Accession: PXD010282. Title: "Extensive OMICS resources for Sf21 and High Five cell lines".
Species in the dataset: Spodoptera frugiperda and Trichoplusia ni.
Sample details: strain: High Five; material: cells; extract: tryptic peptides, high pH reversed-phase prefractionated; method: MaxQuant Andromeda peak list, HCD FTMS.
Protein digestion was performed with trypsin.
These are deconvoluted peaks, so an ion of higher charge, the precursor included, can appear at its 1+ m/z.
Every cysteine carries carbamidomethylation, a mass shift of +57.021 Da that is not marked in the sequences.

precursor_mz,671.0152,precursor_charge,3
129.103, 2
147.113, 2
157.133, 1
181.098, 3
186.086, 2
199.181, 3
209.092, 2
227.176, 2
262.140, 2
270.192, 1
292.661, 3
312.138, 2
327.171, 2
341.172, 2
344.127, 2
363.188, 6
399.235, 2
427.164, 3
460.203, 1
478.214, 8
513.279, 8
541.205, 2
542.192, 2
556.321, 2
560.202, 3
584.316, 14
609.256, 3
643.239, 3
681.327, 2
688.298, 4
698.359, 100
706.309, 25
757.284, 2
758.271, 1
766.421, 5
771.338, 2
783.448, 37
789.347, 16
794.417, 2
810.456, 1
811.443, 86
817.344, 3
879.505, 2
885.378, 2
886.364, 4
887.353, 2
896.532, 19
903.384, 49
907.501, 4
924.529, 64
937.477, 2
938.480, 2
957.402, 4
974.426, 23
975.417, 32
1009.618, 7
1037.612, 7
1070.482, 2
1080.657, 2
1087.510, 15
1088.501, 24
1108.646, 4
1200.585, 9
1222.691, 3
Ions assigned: 147.113 y1; 262.140 y2; 363.188 y3; 478.214 y4; 609.256 y5; 706.309 y6; 789.347 y7; 903.384 y8; 974.426 y9; 1087.510 y10; 1200.585 y11; 270.192 b2; 399.235 b3; 513.279 b4; 584.316 b5; 292.661 b5 2+; 698.359 b6; 811.443 b7; 924.529 b8; 1037.612 b9; 1108.646 b10; 1222.691 b11; 129.103 y1-H2O; 460.203 y4-H2O; 688.298 y6-H2O; 771.338 y7-H2O; 885.378 y8-H2O; 886.364 y8-NH3; 957.402 y9-NH3; 1070.482 y10-NH3; 681.327 b6-NH3; 341.172 b6-NH3 2+; 794.417 b7-NH3; 907.501 b8-NH3; 556.321 a5; 783.448 a7; 896.532 a8; 1009.618 a9; 1080.657 a10; 181.098 int T[Dehydrated]P; 186.086 int NA; 199.181 int IL-CO; 227.176 int IL; 312.138 int T[Dehydrated]PM; 344.127 int PMD; 427.164 int T[Dehydrated]PMD; 560.202 int PMDTD
Match: RIENANILIANT[Dehydrated]PMDTDK, 0.45; RLENANILIANT[Dehydrated]PMDTDK, 0.45
The sequence fits with Ile and with Leu.